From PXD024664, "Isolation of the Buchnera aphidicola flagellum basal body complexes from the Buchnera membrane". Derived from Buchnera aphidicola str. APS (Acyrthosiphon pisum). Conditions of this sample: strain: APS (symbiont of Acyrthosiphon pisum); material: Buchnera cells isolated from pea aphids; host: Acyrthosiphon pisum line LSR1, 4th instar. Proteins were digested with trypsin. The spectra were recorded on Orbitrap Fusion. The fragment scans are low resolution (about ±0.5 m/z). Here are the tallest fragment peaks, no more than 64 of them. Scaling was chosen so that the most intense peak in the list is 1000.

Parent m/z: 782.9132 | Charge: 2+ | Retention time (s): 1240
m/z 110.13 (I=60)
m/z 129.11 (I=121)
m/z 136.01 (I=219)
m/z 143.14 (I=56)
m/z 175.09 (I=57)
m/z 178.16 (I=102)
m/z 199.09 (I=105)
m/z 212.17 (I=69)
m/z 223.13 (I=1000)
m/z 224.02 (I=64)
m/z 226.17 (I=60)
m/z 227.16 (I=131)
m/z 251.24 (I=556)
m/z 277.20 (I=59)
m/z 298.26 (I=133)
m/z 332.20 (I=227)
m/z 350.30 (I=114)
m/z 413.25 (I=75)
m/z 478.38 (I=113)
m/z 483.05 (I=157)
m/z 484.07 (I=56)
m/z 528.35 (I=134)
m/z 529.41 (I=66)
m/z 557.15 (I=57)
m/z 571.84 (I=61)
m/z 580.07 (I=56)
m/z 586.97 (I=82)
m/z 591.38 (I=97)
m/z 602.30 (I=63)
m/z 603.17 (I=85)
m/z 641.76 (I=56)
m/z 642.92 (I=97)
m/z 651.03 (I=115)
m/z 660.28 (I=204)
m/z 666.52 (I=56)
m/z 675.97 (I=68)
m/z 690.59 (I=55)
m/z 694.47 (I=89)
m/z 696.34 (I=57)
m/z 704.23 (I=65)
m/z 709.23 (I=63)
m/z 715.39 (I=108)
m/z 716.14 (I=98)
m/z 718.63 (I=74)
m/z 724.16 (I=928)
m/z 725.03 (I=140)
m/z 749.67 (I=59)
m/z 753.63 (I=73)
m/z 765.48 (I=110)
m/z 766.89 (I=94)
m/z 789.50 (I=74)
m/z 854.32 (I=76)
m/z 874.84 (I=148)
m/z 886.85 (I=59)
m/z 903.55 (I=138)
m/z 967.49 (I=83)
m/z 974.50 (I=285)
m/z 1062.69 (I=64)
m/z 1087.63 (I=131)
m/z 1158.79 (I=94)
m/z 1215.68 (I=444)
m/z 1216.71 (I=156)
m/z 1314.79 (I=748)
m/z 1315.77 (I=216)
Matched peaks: 175.09 (y1), 223.13 (a2), 251.24 (b2), 332.20 (b3-H2O), 350.30 (b3), 478.38 (b5), 580.07 (y11(2+)), 591.38 (b6), 660.28 (y6), 789.50 (y7), 903.55 (y8), 974.50 (y9), 1087.63 (y10), 1158.79 (y11), 1215.68 (y12), 1216.71 (y12 isotope), 1314.79 (y13), 1315.77 (y13 isotope)
Rank 1: HIVGAIANEGNINSR
P(correct): 99%
Monoisotopic mass: 1563.8118 Da | Precursor mass error: +0.1 ppm | Share of listed intensity explained: 49% | From protein: ATP-dependent RNA helicase DeaD (deaD, P57453) | Protein positions: 492-506 | Stretches of unproven order: H1-I2, G10-S14